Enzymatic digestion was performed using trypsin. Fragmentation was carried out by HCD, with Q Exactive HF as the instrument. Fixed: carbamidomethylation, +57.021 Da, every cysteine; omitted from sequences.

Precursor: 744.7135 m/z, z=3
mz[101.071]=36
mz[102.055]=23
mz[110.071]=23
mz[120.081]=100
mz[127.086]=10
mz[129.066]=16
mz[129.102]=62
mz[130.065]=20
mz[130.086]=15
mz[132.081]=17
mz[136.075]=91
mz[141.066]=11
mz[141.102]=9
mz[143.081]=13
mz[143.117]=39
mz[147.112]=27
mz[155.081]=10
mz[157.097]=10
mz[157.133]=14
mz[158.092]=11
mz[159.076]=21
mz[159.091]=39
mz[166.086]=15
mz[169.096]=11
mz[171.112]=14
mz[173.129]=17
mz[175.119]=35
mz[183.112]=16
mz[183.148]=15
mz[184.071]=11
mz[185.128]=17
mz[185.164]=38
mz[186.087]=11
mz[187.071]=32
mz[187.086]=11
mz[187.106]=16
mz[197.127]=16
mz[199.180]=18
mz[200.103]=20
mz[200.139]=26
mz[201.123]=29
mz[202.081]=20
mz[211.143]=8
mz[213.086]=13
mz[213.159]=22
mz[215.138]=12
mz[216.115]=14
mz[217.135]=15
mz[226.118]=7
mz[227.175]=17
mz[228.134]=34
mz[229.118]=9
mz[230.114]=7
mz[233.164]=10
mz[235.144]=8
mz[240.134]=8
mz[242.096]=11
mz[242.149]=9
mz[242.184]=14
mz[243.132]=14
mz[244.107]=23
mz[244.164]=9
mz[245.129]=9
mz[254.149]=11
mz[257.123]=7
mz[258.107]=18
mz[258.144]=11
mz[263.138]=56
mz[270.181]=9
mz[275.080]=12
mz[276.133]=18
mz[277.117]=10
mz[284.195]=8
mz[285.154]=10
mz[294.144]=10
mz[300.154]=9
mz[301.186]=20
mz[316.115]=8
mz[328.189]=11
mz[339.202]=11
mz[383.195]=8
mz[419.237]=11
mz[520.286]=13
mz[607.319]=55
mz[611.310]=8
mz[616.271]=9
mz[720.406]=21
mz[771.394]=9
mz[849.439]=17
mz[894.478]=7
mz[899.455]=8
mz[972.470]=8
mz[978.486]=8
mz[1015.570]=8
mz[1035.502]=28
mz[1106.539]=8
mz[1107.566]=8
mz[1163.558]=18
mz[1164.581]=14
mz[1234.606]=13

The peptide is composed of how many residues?
22 amino acid residues.

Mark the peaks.
166.09 = y1+; 263.14 = y2+; 419.24 = y3+; 520.29 = y4+; 607.32 = y5+; 720.41 = y6+; 849.44 = y7+; 978.49 = y8+; 1035.50 = y9+; 1106.54 = y10+; 1163.56 = y11+; 1234.61 = y12+; 244.11 = b2+; 616.27 = b6+; 899.46 = b9+; 245.13 = y2-H2O+; 216.12 = a2+; 186.09 = GAG internal; 200.10 = AGA internal; 228.13 = GVA internal; 257.12 = AGAG internal; 258.11 = AGE internal; 270.18 = IGV internal; 284.20 = IIG internal; 285.15 = GVAG internal; 316.12 = GEE internal; 102.06 = imm. E; 120.08 = imm. F; 159.09 = imm. W

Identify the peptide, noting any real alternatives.
* GWGESVIIGVAGAGEEISTRPF | secure

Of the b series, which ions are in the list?
b2, b6 and b9.

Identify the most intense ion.
m/z 120.081: imm. F, the immonium ion of phenylalanine.